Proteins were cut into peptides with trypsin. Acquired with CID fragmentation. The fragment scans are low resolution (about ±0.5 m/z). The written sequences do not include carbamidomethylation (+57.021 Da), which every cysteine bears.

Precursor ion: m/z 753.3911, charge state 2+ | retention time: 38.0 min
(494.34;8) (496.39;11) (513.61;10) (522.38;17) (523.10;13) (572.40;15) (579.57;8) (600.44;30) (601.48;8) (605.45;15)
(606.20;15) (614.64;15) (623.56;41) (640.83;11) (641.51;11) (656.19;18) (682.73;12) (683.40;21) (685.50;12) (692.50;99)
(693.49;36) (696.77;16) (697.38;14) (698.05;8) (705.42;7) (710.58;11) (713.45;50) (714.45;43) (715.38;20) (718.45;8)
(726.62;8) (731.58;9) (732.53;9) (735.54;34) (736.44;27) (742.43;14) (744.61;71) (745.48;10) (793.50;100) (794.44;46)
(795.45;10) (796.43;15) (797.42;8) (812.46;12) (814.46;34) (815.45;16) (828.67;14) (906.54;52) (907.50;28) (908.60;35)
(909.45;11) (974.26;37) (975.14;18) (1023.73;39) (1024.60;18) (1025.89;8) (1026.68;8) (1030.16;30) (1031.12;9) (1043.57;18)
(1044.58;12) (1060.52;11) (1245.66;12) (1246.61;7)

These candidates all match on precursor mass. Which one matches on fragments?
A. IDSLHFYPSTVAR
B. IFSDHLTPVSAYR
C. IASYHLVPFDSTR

(B)
How many b and y ions match? 4 for A, 13 for B and 3 for C.

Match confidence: secure, 99%
Fragment annotation:
y(4)	496.39
y(9)²⁺	522.38
a(5)	572.40
b(5)	600.44
b(5) iso1	601.48
y(11)²⁺	623.56
y(6)	692.50
y(6) iso1	693.49
b(6)	713.45
precursor-H2O²⁺	744.61
y(7)	793.50
y(7) iso1	794.44
b(7)-H2O	796.43
b(7)-H2O iso1	797.42
b(7)	814.46
b(7) iso1	815.45
y(8)	906.54
y(8) iso1	907.50
y(9)	1043.57
y(9) iso1	1044.58
y(11)	1245.66
y(11) iso1	1246.61